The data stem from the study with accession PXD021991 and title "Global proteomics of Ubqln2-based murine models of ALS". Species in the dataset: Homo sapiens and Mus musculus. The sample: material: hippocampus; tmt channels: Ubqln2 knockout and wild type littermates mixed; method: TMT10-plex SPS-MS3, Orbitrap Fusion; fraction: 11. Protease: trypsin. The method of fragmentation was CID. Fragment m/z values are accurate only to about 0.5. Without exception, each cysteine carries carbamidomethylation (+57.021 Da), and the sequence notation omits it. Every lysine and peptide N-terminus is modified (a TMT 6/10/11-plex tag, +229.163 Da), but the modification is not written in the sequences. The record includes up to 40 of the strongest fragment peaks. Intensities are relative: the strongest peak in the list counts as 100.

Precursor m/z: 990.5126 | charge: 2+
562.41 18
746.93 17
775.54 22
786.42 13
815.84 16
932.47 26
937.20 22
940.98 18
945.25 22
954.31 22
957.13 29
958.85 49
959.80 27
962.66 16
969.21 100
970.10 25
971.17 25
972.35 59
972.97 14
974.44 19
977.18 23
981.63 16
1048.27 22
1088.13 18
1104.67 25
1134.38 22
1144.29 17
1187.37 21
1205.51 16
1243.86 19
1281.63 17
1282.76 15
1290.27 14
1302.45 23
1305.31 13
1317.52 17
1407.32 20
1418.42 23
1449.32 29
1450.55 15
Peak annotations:
562.41 → y2
932.47 → y5
1104.67 → y7
1205.51 → y8
775.54 → b5
1048.27 → b8
1418.42 → b11
786.42 → y4-NH3
981.63 → parent-H2O++
Candidate sequences:
1. DADMLTGDEQIWK [0.99]
Modifications: only the fixed ones
Protein's organism: Mus musculus
Precursor neutral mass: 1979.011 Da